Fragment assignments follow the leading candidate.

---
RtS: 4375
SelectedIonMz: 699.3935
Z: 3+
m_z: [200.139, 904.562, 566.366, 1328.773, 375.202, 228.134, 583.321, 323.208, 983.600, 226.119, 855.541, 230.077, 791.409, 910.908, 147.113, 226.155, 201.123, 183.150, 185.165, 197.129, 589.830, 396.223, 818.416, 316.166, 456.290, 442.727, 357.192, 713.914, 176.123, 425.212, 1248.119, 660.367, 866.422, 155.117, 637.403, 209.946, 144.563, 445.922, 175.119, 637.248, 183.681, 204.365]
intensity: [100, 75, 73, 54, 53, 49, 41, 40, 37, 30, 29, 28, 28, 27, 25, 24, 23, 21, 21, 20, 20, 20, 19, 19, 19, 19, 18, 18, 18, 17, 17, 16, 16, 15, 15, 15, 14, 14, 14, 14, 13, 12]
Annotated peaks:
y(1): 147.113
y(5): 566.366
y(6): 637.403
y(9): 904.562
y(13): 1328.773
b(2): 228.134
b(3): 375.202
y(2)-H2O: 226.155
b(3)-H2O: 357.192
a(2): 200.139
FPA internal: 316.166
PPK internal: 323.208
PNNV internal: 425.212
Call: NLFPAPQPNNVPVAAPPKPK
Est. probability: 0.90
Modifications: none; Precursor error: +0.4 ppm; Explained intensity: 48%; Protein: NAD(P) transhydrogenase, mitochondrial (nnt, A0A8P4GE10); Organism: Dicentrarchus labrax; Observed mass: 2095.159 Da; Order not shown by the fragments: N1-L2, P4-Q7, P8-V11, P12-A14, P16-P19

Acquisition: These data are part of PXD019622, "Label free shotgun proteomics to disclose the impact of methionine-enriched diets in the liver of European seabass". The sample analysed here came from Dicentrarchus labrax. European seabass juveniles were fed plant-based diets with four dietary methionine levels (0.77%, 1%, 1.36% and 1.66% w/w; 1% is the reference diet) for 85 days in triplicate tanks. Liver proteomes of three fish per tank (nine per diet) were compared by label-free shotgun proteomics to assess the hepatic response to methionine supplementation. Experimental condition: material: liver; time: 85 days of feeding. Protein cleavage by trypsin. Instrument of acquisition: Q Exactive.